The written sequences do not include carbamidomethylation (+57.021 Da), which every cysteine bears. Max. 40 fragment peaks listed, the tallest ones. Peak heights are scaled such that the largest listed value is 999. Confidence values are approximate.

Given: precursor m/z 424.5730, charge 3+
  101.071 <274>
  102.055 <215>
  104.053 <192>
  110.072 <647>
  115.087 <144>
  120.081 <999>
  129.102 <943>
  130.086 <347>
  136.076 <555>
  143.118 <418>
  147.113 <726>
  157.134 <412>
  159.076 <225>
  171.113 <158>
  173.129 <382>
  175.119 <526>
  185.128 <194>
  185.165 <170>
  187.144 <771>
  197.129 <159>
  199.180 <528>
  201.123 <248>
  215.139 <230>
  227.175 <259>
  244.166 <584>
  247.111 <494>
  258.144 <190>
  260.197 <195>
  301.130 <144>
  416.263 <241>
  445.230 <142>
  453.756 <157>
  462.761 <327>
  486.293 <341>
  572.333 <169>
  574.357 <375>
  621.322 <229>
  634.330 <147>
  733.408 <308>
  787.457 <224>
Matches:
* IAYHSTLPLEK (99%)
Mods: none; Chemical formula: C59H94N14O17; Monoisotopic mass: 1270.6921 Da; Precursor mass error: +4.0 ppm; Explained intensity: 38%; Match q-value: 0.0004; From protein: Metalloprotease, insulinase family (GL50803_0093551, A8BTG2); Observed mass: 1270.697 Da; Residues whose order the peaks leave open: I1-A2, S5-L7, P8-E10
Fragment ions: 147.113: y1, 486.293: y4, 787.457: y7, 462.761: y8^2, 185.128: b2, 129.102: y1-H2O, 130.086: y1-NH3, 258.144: y2-H2O, 453.756: y8-H2O^2, 157.134: a2, 102.055: imm. E, 110.072: imm. H, 136.076: imm. Y

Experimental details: The sample comes from Giardia lamblia ATCC 50803. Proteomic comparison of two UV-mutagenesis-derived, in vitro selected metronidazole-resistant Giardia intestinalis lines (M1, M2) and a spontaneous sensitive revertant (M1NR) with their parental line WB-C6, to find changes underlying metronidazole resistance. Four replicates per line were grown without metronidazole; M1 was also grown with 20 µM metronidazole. Conditions of this sample: material: trophozoite cells; medium: TYI-S-33; strain: WB-C6; genotype: parental, metronidazole sensitive. The sample was digested using trypsin. Mass spectrometer: Q Exactive Plus. Fragmentation method: HCD.